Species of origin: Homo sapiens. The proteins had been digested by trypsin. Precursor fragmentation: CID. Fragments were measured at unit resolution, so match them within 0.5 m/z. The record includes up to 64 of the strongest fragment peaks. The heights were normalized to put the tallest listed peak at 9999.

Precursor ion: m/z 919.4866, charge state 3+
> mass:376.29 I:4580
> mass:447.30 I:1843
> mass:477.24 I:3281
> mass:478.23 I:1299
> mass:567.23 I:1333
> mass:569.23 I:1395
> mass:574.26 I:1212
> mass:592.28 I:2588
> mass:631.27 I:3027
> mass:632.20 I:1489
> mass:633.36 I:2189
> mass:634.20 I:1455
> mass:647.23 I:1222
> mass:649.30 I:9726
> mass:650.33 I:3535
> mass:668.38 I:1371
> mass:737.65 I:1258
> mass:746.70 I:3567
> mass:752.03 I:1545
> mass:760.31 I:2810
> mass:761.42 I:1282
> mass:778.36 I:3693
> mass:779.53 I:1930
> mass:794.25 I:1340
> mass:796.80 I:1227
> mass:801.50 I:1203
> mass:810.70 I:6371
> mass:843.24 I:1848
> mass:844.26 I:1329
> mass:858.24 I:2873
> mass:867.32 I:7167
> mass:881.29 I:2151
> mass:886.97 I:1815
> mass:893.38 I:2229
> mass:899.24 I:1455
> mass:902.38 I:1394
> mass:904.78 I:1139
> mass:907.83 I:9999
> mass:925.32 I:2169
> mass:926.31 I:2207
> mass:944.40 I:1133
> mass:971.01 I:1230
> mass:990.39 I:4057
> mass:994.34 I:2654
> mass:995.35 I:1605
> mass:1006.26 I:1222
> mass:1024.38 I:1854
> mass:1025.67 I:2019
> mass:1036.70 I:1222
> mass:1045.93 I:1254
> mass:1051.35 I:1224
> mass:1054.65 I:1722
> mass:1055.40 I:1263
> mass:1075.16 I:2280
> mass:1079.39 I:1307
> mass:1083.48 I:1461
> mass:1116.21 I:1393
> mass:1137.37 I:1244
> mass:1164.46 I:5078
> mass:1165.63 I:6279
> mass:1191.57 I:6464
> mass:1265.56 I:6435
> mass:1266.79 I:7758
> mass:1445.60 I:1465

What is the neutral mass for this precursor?
The neutral mass is 2755.438 Da, from (m/z − 1.00728) × 3.

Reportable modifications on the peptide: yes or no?
Yes, the following: a TMT 6/10/11-plex tag on the N-terminus and a TMT 6/10/11-plex tag on K22.

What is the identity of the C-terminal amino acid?
The residue is lysine (K).

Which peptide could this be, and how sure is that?
[TMT6plex]-DGNDYSLGLTPTGVLVFEGDTK[TMT6plex]
ID confidence: confident, 99%

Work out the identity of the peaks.
376.29 → y1 +K[TMT6plex]
477.24 → y2 +T
592.28 → y3 +D
649.30 → y4 +G
778.36 → y5 +E
925.32 → y6 +F
1024.38 → y7 +V
569.23 → y8²⁺ +L
746.70 → y12²⁺
796.80 → y13²⁺ +T
631.27 → b4
794.25 → b5 +Y
881.29 → b6 +S
994.34 → b7 +L
1051.35 → b8 +G
1164.46 → b9 +L
1265.56 → b10 +T
810.70 → b14²⁺
867.32 → b15²⁺ +L
990.39 → b17²⁺ +VF
1083.48 → b19²⁺ +EG
1191.57 → b21²⁺ +DT
574.26 → y3-H2O
760.31 → y5-H2O
1445.60 → b12-H2O
752.03 → b13-H2O²⁺
801.50 → b14-H2O²⁺
1054.65 → b18²⁺ or y18-H2O²⁺
478.23 → y2 M+1
632.20 → b4 M+1
650.33 → y4 M+1
761.42 → y5-H2O M+1
779.53 → y5 M+1
995.35 → b7 M+1

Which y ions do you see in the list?
y1, y2, y3, y4, y5, y6, y7, y8, y12 and y13.

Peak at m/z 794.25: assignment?
At m/z 794.25: b5, corresponding to the first 5 residues (DGNDY), charge 1+.

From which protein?
Band 4.1-like protein 5 (EPB41L5, Q9HCM4), residues 241 to 262.

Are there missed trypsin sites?
The peptide contains none.